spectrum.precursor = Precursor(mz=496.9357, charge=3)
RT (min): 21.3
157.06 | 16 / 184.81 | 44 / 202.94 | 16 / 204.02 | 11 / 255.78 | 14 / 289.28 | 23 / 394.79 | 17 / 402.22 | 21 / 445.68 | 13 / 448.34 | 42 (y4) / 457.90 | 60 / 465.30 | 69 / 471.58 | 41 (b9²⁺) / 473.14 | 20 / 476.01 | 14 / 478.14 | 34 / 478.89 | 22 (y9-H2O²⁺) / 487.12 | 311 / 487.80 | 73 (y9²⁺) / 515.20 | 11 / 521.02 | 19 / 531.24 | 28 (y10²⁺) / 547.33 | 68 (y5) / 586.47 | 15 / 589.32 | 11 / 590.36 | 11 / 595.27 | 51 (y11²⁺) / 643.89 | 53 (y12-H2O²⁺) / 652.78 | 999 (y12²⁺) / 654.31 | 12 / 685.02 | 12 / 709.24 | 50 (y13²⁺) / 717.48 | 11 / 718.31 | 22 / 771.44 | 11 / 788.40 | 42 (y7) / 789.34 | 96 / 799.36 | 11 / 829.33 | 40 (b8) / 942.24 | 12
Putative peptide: ALDQSADKIVETAK (confidence 99%)
Precursor error: +1.4 ppm
Bond coverage: 9 of 13
Organism: Trichococcus patagoniensis
Neutral mass: 1487.785 Da
Residues whose order the peaks leave open: A6-D7, E11-K14

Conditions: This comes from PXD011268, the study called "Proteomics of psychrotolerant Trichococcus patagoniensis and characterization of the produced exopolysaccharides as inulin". The sample was obtained from Trichococcus patagoniensis. Sample details: strain: DSM 18806T; material: cells; treatment: growth at 30 °C; extract: French press lysate, in-gel tryptic digest; fraction: gel slice d. For digestion, trypsin was used. The peptide ions were fragmented by CID; the mass spectrometer was LTQ Orbitrap. Fragment masses are of low resolution, good to about 0.5 m/z.